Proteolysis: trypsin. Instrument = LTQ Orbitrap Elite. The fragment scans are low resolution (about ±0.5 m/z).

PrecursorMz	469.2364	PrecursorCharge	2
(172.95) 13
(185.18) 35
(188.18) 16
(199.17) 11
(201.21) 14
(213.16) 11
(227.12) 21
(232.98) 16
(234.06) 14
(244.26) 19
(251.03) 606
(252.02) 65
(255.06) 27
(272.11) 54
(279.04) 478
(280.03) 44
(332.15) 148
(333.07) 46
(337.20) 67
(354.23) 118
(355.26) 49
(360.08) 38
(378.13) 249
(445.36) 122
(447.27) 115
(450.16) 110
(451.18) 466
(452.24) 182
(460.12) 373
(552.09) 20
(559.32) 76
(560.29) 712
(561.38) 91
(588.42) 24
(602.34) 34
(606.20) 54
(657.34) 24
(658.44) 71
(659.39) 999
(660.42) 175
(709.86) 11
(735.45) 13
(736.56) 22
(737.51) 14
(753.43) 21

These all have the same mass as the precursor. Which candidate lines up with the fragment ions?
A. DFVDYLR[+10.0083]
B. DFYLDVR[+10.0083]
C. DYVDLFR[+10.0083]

Answer: C, DYVDLFR[+10.0083].

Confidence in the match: very high
Assignments: y1 185.18; a2 251.03; b2 279.04; y2 332.15; b3-H2O 360.08; b3 378.13; y3 445.36; parent-H2O++ 460.12; y4 560.29; y4 13C 561.38; b5 606.20; y5 659.39; y5 13C 660.42; b6 753.43